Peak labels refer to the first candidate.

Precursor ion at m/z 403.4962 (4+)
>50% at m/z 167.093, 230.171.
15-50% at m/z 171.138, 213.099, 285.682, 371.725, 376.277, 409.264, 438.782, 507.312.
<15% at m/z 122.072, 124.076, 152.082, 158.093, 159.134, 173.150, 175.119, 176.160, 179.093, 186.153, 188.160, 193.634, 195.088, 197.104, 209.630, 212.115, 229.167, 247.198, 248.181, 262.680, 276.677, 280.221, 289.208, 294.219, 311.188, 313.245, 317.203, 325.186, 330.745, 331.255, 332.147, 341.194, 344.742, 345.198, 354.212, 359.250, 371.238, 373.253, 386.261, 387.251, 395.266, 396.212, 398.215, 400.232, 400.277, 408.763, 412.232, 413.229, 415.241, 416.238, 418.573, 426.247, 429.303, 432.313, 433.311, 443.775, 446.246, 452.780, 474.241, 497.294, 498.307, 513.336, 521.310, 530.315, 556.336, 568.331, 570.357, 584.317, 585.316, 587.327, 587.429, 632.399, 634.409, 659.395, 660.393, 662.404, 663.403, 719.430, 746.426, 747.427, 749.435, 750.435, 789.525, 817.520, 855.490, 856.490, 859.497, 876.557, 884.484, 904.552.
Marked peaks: y1 +K(+229.16) 376.277, y2 +H(+57.02) 570.357, y2++ 285.682, y3++ +H 354.212, b1 +(+229.16)-K(+229.16) 587.429, b1++ 294.219, b2++ +T 344.742, b3 +E 817.520, b3++ 409.264, b4 +S 904.552, b4++ 452.780, b5++ +H 521.310, y1-NH3 359.250, b4-H2O++ 443.775, a3 789.525, a4 876.557, cleaved tag 230.171
Possible identities:
- (+229.16)-K(+229.16)TESHH(+57.02)K(+229.16): 90%
Mods: a TMT 6/10/11-plex tag on the N-terminus, a TMT 6/10/11-plex tag on K1, carbamidomethylation on H6 and a TMT 6/10/11-plex tag on K7 | Formula: C62[13C]12H122N17[15N]3O19 | Calculated mass: 1609.9509 Da | Precursor error: +3.0 ppm | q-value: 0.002 | Measured neutral mass: 1609.956 Da | Stretches of unproven order: none

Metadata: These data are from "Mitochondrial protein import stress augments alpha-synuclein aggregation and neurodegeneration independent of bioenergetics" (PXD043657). Taxonomy: Mus musculus. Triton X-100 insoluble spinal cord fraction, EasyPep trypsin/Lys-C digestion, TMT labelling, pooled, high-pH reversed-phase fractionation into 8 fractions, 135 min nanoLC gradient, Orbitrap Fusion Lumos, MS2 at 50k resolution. Experimental condition: material: spinal cord, Triton X-100 insoluble fraction; extract: 0.5% Triton X-100 insoluble fraction. Peptides were generated by digestion with trypsin. Note that the instrument was Orbitrap Fusion Lumos.